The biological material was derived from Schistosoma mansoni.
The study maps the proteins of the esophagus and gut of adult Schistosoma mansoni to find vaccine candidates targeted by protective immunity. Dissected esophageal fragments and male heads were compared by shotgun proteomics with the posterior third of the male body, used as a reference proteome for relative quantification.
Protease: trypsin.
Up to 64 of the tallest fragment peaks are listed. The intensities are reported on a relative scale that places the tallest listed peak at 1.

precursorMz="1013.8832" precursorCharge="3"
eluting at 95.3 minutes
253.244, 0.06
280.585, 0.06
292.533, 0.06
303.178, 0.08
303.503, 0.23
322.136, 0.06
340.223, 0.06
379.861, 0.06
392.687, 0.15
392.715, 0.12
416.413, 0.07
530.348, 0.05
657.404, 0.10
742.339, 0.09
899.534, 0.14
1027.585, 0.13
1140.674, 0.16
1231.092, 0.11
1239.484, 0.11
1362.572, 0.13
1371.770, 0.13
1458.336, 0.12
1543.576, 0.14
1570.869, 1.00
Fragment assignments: 303.178 (y2) | 657.404 (y5) | 899.534 (y7) | 1027.585 (y8) | 1140.674 (y9)
Top candidate: FLDGGLISNNPTLDVLTEIQELQLLQR
ID confidence: toss-up, 60%
Measured neutral mass: 3038.628 Da